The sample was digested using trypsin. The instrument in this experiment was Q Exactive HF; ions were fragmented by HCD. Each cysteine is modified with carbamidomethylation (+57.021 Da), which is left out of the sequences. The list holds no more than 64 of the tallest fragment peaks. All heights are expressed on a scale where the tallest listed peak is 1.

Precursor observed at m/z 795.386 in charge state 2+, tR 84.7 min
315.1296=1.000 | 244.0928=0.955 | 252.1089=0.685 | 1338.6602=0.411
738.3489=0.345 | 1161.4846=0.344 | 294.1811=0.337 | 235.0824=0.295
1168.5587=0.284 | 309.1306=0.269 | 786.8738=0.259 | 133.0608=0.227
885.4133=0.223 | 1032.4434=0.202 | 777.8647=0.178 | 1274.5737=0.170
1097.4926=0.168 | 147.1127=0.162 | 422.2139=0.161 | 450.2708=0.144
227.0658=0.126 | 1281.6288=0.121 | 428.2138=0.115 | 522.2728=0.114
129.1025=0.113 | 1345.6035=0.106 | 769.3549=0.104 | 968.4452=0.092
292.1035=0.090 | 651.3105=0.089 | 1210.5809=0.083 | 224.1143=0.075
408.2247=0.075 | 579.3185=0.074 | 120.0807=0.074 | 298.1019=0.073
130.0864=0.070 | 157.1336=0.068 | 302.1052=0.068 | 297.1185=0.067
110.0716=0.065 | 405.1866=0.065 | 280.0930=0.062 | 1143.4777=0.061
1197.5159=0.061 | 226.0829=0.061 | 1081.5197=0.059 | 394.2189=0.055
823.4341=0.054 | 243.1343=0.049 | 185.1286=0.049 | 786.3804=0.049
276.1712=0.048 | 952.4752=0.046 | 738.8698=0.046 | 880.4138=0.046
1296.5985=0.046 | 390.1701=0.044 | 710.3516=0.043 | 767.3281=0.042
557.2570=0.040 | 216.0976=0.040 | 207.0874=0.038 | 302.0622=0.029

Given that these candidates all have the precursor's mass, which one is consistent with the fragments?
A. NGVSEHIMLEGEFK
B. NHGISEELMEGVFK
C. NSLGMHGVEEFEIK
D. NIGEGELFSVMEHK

B, that is, NHGISEELMEGVFK. Looking at matched b and y ions, we get 4 for A, 18 for B, 2 for C and 2 for D.

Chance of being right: 99%
Fragment assignments: 110.0716: imm(H), 120.0807: imm(F), 129.1025: y1-H2O, 130.0864: y1-NH3, 147.1127: y1, 224.1143: a2, 235.0824: b2-NH3, 243.1343: int EL, 252.1089: b2, 276.1712: y2-H2O, 292.1035: b3-NH3, 294.1811: y2, 309.1306: b3, 394.2189: a4, 405.1866: b4-NH3, 422.2139: b4, 450.2708: y4, 579.3185: y5, 710.3516: y6, 767.3281: b7, 786.3804: precursor-H2O^2, 786.8738: precursor-NH3^2, 823.4341: y7, 880.4138: b8, 952.4752: y8, 1081.5197: y9, 1168.5587: y10, 1197.5159: b11, 1281.6288: y11, 1296.5985: b12, 1338.6602: y12
Probable co-eluting peptide: DQALEM[+15.9949]FSENNFK (2+), giving 244.0928: b2, 315.1296: b3, 408.2247: y3, 428.2138: b4, 557.2570: b5, 651.3105: y5, 885.4133: y7, 1032.4434: y8, 1161.4846: y9, 1274.5737: y10, 1345.6035: y11